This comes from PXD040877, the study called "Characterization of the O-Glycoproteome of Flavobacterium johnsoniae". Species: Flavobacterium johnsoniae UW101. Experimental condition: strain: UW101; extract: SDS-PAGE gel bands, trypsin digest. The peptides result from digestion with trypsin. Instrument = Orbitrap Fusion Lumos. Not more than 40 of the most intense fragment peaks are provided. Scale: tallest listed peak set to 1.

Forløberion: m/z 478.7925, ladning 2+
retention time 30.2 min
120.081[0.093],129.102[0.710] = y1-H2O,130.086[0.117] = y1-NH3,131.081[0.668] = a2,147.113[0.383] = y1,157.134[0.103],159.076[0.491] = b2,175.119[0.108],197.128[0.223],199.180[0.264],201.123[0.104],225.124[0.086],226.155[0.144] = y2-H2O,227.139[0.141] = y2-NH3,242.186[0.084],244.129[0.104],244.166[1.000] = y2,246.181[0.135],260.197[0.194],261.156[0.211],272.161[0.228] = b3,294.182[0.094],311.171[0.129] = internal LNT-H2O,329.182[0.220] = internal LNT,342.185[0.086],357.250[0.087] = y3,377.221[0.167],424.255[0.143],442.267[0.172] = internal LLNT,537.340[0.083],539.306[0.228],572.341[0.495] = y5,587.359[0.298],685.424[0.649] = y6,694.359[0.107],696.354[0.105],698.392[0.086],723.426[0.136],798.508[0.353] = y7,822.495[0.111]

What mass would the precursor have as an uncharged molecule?
With 1.00728 as the proton mass, (m/z − 1.00728) × 2 = 955.570 Da.

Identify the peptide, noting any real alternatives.
- SALLNTLPK	confident, 99%

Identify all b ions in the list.
b2 and b3.

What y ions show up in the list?
y1, y2, y3, y5, y6 and y7.

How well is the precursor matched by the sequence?
Theoretical m/z = 478.7924, thus error = +0.2 ppm.

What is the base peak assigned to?
The peak at m/z 244.166 comes from y2, that is, the last 2 residues (PK), charge 1+.